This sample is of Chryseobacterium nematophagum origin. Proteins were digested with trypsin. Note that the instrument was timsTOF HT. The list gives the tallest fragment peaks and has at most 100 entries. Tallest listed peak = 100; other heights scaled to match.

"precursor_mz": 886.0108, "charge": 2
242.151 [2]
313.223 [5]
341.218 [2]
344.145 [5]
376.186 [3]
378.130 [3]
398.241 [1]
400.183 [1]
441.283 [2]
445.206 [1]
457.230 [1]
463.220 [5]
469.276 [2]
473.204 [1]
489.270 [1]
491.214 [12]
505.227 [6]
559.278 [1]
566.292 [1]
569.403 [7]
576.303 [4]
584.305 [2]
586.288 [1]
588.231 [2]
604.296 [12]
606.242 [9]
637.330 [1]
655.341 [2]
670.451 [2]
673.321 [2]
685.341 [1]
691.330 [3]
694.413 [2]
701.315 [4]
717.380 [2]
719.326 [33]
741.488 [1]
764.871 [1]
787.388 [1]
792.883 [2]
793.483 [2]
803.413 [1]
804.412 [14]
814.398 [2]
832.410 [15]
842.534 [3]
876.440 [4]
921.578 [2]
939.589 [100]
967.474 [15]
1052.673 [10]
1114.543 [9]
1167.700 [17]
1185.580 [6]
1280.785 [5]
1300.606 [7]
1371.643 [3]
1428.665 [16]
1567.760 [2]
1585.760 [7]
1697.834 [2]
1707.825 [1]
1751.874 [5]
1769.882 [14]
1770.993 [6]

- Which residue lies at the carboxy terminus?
  K, that is, lysine.

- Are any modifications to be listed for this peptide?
  Yes, report deamidation on N2.

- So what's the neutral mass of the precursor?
  Taking the proton mass 1.00728 off the m/z and then multiplying by 2 gives 1770.007 Da.

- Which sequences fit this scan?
  IN(+0.98)DFLDIPTATPLIVK (85%); or another sequence or form (15%)

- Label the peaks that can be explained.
  * 569.403 = y5+
* 670.451 = y6+
* 741.488 = y7+
* 842.534 = y8+
* 939.589 = y9+
* 1052.673 = y10+
* 1167.700 = y11+
* 1280.785 = y12+
* 344.145 = b3+
* 491.214 = b4+
* 604.296 = b5+
* 719.326 = b6+
* 832.410 = b7+
* 921.578 = y9-H2O+
* 473.204 = b4-H2O+
* 586.288 = b5-H2O+
* 701.315 = b6-H2O+
* 814.398 = b7-H2O+
* 1185.580 = b11-NH3+
* 463.220 = a4+
* 576.303 = a5+
* 691.330 = a6+
* 804.412 = a7+
* 1770.993 = precursor+
* 376.186 = int(DFL)
* 378.130 = int(N(+0.98)DF)
* 489.270 = int(FLDI)

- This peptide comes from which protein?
  DUF4843 domain-containing protein (D1632_03605, A0A3M7LHJ0), residues 185 to 200.

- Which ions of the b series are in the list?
  b3, b4, b5, b6 and b7.

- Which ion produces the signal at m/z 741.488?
  The m/z 741.488 peak is y7+, meaning the last 7 residues (ATPLIVK), charge 1+.

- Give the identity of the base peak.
  m/z 939.589 is due to y9+, that is, the last 9 residues (PTATPLIVK), charge 1+.